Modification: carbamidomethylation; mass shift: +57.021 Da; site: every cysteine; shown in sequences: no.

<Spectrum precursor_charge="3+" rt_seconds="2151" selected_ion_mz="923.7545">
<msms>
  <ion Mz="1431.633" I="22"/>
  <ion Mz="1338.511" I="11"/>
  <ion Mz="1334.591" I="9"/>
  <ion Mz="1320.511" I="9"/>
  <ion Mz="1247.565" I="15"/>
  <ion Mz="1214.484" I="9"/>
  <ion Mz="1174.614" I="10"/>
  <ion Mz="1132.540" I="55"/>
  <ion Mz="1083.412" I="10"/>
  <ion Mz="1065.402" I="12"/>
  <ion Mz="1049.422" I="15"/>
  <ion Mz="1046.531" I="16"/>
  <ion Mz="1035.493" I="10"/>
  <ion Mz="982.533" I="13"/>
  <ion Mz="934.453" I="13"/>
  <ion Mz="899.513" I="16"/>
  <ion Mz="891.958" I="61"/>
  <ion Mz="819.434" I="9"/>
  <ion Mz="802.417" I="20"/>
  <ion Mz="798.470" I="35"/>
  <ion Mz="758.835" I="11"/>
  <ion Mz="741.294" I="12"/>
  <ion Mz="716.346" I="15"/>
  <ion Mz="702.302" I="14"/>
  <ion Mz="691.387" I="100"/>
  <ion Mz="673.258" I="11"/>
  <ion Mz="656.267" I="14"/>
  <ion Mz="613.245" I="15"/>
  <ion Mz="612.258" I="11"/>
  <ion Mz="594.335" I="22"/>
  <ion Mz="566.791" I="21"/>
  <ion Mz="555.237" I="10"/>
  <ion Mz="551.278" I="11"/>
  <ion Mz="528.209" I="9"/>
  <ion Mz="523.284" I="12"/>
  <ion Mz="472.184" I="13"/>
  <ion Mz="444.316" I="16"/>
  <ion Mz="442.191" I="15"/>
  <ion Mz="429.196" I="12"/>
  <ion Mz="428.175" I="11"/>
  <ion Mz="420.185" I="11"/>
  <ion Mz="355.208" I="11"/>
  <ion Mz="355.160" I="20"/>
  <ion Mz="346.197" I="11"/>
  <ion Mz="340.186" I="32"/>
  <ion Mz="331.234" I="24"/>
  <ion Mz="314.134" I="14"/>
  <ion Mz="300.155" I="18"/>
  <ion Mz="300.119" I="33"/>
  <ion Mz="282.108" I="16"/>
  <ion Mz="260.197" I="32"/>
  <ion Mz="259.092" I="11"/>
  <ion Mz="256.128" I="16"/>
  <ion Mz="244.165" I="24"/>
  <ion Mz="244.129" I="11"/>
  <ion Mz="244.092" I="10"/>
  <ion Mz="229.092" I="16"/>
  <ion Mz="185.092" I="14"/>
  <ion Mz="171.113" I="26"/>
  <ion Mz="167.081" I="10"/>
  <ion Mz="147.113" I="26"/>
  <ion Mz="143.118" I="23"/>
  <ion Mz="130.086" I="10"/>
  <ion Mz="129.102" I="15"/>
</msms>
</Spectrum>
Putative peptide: GEGPSPSPMDQPSAPSDPTDQPPAAHAK, highly likely, 90%
Modifications: none | Formula: C116H177N33O44S | Source protein: Extended synaptotagmin-1 (ESYT1, Q9BSJ8) | Taxon: Homo sapiens | Residues whose order the peaks leave open: G1-G3, P4-S5, P6-S7, P8-A14, P15-D17, P18-Q21, P23-A25, H26-A27
Fragment ions: 129.102 y1-H2O | 130.086 y1-NH3 | 147.113 y1 | 244.092 b3 | 256.128 internal PSA | 282.108 internal PSD-H2O | 300.119 internal PSD | 314.134 internal DPT | 346.197 y7^2 | 355.208 y3 | 428.175 b5 | 442.191 internal PTDQ | 472.184 internal PMDQ | 528.209 internal PSPMD | 555.237 internal PSAPSD | 566.791 y11^2 | 594.335 y6 | 612.258 b7 | 613.245 internal PSDPTD | 656.267 internal PSPMDQ | 691.387 y7 | 716.346 y14^2 | 802.417 y8-NH3

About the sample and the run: The sample analysed here came from Homo sapiens. Fragmentation by HCD.